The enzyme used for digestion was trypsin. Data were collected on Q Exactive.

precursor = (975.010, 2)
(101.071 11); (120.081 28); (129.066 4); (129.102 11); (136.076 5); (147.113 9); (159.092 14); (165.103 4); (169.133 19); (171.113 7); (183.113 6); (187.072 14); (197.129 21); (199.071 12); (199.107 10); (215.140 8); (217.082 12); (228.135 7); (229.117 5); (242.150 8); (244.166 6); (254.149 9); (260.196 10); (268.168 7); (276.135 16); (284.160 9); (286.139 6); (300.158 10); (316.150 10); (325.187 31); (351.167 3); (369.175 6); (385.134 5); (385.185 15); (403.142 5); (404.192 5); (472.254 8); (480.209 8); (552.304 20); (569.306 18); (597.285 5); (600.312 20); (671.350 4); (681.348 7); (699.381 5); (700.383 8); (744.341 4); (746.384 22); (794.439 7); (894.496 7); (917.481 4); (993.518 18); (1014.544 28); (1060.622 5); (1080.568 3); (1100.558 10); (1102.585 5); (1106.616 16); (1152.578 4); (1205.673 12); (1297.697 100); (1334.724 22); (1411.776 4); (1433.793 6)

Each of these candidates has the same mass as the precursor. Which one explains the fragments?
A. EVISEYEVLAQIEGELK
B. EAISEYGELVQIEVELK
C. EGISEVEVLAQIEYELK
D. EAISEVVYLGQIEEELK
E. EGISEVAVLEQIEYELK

EGISEVEVLAQIEYELK, listed as C. Matching b and y ions: 3 for A, 2 for B, 13 for C, 2 for D and 9 for E.

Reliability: near certain
Assigned peaks: 147.113 = y1 | 260.196 = y2 | 552.304 = y4 | 681.348 = y5 | 794.439 = y6 | 993.518 = y8 | 1106.616 = y9 | 1205.673 = y10 | 1334.724 = y11 | 1433.793 = y12 | 187.072 = b2 | 300.158 = b3 | 744.341 = b7 | 129.102 = y1-H2O | 369.175 = b4-H2O | 597.285 = b6-H2O | 316.150 = internal SEV | 101.071 = imm. Q | 136.076 = imm. Y